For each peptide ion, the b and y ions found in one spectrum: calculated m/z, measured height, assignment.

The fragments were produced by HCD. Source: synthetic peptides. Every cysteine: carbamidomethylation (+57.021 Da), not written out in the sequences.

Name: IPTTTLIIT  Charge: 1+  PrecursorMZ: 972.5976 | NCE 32
211.1441 5 b2
233.1496 2 y2
312.1918 5 b3
413.2395 7 b4
514.2871 69 b5
627.3712 100 b6
740.4553 47 b7
853.5393 9 b8
859.5135 2 y8

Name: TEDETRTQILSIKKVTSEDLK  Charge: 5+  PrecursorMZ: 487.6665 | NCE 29
147.1128 44 y1
231.0975 44 b2
260.1969 100 y2
346.1245 7 b3
346.6767 2 y6 2+
375.2238 7 y3
416.5784 7 y11 3+
454.2730 11 y12 3+
460.2584 11 y8 2+
475.1671 2 b4
481.2147 16 b8 2+
504.2664 4 y4
524.3058 19 y9 2+
537.7567 5 b9 2+
568.3365 9 y15 3+
580.8479 11 y10 2+
591.2985 14 y5
620.3702 9 y16 3+
624.3639 91 y11 2+
644.3530 2 b17 3+
654.0527 42 y17 3+
680.9059 51 y12 2+
692.3461 30 y6
697.0670 11 y18 3+
732.3159 9 b6
735.4092 7 y19 3+
737.4480 14 y13 2+
791.4146 12 y7
852.0011 4 y15 2+
919.5095 9 y8
961.4221 7 b8
1047.6045 4 y9

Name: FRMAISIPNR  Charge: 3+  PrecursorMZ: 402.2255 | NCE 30
175.1190 26 y1
193.6110 17 y3 2+
289.1619 9 y2
304.1768 4 b2
353.6889 3 b6 2+
386.2146 100 y3
435.2173 3 b3
499.2987 5 y4
506.2544 18 b4
586.3307 15 y5
619.3384 10 b5
706.3705 33 b6
819.4545 2 b7